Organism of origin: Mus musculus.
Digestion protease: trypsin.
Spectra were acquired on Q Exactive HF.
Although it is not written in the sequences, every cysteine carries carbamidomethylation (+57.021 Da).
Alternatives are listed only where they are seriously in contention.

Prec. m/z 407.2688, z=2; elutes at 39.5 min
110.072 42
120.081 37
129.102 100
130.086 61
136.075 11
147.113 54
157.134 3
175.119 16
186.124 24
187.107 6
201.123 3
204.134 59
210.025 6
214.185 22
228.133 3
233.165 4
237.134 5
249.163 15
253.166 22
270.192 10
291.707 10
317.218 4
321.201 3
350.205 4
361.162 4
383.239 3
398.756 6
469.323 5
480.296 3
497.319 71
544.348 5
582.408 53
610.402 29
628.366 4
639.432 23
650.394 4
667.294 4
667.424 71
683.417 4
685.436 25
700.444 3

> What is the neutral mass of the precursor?
From (m/z − 1.00728) × 2 we get 812.523 Da.

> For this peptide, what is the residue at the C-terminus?
Residue: lysine (K).

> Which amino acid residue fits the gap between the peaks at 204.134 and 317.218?
The match is leucine or isoleucine (L/I): gap 113.084, residue mass 113.084.

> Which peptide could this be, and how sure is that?
IRLNLGK
Estimated confidence: 98%

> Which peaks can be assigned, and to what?
147.11 y1
204.13 y2
317.22 y3
544.35 y5
700.44 y6
270.19 b2
497.32 b4
249.16 b4 2+
610.40 b5
667.42 b6
129.10 y1-H2O
130.09 y1-NH3
186.12 y2-H2O
187.11 y2-NH3
683.42 y6-NH3
253.17 b2-NH3
480.30 b4-NH3
650.39 b6-NH3
469.32 a4
582.41 a5
639.43 a6
398.76 prec-NH3 2+
228.13 int(LN)

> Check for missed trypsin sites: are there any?
Number missed: 1, directly after R2.

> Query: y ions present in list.
y1, y2, y3, y5 and y6.

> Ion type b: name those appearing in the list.
b2, b4, b5 and b6.